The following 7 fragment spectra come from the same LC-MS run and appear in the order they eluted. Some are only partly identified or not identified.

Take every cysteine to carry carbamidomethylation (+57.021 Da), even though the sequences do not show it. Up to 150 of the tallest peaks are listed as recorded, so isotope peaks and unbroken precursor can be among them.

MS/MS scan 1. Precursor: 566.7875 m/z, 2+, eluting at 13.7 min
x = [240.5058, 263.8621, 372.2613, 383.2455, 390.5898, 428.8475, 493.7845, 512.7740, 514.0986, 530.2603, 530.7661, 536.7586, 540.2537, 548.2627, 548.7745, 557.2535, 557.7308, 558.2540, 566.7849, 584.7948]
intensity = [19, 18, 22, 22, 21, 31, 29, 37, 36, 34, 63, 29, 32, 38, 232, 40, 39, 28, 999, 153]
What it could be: unassigned

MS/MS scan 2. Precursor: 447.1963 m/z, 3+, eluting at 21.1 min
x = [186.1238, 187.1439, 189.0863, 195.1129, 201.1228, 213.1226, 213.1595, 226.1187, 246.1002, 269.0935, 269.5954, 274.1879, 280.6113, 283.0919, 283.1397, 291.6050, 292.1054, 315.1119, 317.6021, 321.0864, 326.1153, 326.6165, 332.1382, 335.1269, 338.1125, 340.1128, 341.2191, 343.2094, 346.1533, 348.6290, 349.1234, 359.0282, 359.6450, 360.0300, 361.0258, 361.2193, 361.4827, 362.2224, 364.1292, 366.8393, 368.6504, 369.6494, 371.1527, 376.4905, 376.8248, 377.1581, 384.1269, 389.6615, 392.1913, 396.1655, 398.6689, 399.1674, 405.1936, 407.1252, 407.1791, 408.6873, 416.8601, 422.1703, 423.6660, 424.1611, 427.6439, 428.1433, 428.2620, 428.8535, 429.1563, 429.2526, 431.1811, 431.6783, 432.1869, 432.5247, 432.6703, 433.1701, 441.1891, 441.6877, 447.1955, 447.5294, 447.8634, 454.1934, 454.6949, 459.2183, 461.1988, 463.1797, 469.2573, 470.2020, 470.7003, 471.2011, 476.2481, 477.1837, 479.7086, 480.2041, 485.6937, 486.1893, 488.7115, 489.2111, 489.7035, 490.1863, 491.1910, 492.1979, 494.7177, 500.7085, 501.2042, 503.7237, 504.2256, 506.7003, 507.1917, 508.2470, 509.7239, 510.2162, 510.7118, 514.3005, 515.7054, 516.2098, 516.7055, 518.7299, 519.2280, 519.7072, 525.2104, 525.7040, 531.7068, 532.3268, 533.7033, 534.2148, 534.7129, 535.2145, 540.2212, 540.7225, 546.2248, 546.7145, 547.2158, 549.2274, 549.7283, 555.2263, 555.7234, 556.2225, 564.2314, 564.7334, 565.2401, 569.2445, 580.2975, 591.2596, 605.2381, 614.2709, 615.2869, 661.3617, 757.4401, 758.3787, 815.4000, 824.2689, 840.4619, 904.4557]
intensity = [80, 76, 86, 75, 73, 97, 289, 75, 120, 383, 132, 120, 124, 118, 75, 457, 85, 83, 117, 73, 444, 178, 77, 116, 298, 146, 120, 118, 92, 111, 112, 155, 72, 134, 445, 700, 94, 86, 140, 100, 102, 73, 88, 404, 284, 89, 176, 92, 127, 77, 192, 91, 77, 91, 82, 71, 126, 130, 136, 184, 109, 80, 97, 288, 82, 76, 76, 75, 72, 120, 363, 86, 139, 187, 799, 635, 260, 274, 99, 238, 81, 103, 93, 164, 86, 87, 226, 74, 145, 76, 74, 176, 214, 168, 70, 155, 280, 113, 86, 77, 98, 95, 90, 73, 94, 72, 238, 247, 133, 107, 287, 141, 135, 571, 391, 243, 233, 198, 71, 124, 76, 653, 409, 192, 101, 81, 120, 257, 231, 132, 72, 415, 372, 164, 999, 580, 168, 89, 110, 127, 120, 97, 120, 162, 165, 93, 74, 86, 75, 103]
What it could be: unknown

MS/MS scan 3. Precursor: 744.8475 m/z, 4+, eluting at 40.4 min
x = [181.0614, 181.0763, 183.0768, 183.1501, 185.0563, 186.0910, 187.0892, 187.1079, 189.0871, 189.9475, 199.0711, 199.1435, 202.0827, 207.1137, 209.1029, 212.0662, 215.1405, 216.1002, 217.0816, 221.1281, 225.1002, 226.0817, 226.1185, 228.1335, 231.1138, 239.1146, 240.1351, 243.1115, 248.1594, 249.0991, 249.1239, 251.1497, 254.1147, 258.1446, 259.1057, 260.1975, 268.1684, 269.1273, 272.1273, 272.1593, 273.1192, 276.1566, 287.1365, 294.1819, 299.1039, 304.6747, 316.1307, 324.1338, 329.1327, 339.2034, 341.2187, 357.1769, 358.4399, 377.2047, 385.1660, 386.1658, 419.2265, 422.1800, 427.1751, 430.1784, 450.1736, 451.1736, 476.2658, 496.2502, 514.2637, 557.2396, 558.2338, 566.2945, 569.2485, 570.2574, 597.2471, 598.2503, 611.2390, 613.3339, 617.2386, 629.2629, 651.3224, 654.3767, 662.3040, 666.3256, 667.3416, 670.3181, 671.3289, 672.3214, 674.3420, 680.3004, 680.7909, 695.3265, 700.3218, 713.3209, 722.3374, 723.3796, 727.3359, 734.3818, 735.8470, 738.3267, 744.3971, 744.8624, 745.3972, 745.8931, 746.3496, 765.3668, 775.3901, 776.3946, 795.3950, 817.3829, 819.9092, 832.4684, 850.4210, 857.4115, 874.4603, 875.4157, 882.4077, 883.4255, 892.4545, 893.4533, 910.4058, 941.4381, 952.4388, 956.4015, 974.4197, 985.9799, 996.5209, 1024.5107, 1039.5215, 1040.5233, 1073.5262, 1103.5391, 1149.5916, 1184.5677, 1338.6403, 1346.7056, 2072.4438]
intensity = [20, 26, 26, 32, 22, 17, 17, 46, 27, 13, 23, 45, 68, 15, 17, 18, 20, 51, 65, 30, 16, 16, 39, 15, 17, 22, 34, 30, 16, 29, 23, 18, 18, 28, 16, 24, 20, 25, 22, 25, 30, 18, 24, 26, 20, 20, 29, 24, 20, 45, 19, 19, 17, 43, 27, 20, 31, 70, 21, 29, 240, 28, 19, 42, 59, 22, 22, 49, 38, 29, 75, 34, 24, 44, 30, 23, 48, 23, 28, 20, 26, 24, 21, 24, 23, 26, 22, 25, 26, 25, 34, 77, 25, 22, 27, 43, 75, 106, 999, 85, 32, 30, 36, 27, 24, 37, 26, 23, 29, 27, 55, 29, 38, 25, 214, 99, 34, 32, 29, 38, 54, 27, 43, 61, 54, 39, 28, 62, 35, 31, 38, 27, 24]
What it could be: none found

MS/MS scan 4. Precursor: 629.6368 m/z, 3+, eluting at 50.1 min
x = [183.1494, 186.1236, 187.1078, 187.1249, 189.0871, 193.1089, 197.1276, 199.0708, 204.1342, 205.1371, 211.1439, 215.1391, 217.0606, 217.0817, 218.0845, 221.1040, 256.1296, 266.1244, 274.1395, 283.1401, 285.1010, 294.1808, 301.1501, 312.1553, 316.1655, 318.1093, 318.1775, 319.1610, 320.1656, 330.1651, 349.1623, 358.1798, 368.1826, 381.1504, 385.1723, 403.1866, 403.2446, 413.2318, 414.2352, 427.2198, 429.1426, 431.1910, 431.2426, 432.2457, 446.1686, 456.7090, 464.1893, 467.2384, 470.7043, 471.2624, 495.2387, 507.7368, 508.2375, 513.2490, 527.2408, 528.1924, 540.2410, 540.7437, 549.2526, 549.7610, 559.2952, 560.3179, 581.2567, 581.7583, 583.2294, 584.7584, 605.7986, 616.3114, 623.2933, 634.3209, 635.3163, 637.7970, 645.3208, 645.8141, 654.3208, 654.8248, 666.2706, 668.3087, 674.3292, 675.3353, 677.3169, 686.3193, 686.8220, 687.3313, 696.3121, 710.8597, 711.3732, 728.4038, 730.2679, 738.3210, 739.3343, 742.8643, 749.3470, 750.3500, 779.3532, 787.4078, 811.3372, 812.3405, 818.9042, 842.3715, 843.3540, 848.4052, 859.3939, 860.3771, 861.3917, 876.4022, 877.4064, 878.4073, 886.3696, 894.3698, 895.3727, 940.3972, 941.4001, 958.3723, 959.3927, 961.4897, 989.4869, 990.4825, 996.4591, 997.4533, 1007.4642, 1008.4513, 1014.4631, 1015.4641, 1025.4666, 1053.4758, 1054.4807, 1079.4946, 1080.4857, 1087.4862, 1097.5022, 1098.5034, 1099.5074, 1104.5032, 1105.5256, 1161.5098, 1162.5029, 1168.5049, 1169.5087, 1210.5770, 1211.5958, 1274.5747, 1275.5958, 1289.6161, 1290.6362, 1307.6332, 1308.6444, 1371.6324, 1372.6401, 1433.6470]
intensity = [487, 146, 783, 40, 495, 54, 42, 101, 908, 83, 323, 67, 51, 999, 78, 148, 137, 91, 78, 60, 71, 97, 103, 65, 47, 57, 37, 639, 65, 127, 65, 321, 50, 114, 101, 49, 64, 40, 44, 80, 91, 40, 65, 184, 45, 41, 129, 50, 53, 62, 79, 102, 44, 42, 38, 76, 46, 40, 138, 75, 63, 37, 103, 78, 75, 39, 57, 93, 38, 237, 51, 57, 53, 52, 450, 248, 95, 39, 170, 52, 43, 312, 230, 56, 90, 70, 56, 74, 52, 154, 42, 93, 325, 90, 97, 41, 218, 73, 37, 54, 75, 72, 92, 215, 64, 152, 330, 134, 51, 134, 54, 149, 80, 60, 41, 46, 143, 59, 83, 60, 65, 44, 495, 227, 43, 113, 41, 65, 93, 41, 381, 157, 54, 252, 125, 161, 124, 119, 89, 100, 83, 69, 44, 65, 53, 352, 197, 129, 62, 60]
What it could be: no confident match

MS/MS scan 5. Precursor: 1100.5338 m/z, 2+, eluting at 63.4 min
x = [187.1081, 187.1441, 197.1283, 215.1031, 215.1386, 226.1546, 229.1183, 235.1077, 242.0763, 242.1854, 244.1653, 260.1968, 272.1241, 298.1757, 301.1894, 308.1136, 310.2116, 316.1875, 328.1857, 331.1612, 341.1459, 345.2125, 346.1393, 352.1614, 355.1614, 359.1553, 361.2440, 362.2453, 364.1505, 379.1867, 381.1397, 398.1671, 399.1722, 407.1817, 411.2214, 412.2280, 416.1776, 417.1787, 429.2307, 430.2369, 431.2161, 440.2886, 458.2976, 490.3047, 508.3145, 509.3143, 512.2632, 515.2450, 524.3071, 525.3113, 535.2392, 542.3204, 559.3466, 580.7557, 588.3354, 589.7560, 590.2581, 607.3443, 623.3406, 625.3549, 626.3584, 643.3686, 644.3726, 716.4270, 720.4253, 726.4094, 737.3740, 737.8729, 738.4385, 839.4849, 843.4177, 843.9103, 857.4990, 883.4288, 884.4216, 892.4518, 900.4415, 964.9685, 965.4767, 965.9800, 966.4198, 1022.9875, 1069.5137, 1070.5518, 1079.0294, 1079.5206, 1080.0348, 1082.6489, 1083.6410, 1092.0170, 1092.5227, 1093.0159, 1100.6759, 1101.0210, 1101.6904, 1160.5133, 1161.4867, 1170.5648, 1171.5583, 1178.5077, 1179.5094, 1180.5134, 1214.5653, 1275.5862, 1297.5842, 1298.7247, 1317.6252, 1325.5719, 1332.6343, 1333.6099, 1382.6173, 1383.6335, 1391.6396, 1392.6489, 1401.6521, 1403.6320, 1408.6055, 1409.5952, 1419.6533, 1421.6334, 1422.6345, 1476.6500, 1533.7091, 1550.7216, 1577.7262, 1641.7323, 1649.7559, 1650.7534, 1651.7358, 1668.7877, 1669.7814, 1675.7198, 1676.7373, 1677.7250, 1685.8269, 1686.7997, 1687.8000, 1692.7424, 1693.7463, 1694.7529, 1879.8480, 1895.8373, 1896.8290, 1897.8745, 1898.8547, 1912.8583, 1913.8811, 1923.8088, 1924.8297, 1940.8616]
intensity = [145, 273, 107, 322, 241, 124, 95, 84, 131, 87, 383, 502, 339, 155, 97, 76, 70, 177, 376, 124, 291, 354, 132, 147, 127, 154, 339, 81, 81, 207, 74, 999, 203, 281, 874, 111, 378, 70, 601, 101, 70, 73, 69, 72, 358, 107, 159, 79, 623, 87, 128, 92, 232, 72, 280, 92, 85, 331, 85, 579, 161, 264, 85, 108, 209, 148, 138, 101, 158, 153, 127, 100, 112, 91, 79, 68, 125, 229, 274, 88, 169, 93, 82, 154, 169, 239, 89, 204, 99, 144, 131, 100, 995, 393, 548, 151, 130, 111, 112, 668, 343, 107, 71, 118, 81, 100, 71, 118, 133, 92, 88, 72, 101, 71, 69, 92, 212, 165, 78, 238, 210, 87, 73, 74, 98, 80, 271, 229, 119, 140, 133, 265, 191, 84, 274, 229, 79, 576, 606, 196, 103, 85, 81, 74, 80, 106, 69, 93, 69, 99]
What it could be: no confident match

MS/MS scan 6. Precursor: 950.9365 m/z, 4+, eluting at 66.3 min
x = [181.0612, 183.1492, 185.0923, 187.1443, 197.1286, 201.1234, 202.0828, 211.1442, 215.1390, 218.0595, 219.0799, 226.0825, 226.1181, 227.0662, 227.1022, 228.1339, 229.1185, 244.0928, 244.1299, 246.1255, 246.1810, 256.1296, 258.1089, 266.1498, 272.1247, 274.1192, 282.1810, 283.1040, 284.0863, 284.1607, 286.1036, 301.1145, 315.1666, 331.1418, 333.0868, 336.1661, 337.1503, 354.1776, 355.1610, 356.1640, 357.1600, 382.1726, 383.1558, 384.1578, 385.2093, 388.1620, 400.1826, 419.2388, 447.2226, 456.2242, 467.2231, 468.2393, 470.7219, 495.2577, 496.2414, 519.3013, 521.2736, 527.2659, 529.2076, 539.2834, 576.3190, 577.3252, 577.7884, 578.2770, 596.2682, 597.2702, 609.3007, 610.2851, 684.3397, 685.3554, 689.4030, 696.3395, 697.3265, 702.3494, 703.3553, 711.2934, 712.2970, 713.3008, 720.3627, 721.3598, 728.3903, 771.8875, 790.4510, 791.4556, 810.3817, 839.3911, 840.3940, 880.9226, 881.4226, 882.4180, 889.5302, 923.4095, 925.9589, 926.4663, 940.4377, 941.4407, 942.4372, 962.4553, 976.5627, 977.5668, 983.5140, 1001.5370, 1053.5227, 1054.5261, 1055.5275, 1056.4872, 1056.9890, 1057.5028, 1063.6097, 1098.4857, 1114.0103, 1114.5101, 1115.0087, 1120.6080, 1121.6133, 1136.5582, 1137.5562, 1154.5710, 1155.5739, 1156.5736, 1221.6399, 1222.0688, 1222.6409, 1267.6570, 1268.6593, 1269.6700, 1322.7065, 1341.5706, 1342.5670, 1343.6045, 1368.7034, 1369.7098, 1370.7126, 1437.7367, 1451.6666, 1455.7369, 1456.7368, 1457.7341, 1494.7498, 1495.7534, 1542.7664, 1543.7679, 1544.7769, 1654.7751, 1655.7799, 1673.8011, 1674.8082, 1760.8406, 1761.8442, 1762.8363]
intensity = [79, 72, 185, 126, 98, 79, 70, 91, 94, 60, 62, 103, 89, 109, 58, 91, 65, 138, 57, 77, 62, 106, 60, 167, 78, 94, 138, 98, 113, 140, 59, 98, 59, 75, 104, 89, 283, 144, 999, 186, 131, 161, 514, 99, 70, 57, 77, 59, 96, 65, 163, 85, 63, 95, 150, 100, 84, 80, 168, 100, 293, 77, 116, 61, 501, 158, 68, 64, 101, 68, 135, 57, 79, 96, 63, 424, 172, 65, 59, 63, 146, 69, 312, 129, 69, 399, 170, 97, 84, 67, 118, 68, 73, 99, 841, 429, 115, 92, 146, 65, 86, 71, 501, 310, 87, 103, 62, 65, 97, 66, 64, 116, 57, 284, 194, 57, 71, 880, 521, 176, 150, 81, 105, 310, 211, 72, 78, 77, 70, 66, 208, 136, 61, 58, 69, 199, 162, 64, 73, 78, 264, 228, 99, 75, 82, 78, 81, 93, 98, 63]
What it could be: unassigned
Some peaks fit a peptide that may have been co-isolated: TTAPSVYPLAPVCGDTTGSSVTLGCLVK [z=3] - y(2) 246.18, y(5) 576.32, y(6) 689.40, y(7) 790.45, b(10) 1001.54, y(11) 1120.61, y(13) 1322.71, y(15) 1494.75, y(16) 1654.78

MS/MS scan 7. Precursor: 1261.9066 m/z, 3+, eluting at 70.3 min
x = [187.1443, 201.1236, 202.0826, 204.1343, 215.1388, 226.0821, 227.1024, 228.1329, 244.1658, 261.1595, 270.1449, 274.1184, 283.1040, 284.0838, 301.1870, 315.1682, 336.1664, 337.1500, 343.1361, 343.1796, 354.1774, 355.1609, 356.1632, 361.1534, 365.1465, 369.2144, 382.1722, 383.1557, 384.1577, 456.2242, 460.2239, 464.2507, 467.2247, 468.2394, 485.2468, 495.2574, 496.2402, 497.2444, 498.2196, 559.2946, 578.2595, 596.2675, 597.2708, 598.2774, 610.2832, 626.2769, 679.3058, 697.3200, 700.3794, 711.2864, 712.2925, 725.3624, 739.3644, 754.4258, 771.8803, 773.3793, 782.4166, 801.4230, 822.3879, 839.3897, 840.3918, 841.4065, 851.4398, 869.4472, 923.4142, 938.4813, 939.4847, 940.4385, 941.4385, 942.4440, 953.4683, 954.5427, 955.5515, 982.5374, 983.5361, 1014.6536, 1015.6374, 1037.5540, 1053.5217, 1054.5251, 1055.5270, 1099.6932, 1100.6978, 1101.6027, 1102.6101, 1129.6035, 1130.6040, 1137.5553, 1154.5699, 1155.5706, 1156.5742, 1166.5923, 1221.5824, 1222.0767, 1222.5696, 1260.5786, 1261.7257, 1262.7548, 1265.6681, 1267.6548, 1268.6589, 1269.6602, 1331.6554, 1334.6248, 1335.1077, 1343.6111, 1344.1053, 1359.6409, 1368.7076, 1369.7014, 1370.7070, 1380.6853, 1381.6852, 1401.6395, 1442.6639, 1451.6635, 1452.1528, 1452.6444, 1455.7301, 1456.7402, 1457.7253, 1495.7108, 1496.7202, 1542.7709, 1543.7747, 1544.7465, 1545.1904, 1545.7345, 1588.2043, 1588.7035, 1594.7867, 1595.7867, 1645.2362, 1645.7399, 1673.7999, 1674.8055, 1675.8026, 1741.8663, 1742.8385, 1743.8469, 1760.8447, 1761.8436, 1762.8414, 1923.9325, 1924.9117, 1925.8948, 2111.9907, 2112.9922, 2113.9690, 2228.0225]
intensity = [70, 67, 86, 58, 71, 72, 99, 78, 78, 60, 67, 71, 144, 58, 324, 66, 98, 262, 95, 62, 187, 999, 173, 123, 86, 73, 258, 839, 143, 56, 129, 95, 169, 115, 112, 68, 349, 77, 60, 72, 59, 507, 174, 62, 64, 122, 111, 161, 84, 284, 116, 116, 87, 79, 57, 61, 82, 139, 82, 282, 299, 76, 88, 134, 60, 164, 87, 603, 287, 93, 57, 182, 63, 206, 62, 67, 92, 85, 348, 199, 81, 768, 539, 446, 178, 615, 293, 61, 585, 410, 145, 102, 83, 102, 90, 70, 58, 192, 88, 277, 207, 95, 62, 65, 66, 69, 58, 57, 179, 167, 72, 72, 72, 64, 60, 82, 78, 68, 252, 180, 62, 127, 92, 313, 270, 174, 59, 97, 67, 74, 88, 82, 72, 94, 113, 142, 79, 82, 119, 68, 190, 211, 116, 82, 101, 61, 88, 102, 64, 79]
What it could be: unassigned

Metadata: The sample was sourced from Homo sapiens. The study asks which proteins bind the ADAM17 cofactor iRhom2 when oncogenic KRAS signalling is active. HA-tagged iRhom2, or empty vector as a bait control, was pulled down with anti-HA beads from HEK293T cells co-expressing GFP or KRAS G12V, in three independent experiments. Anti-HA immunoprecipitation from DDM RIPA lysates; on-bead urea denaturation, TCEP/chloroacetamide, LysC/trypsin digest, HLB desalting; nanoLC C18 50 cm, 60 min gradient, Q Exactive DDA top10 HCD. Conditions of this sample: material: cells (anti-HA immunoprecipitate); genotype: empty vector; treatment: GFP control; medium: DMEM high glucose with 10% FBS; extract: anti-HA pull-down, on-bead tryptic digest. The proteins were cleaved with trypsin. Instrument: Q Exactive, HCD.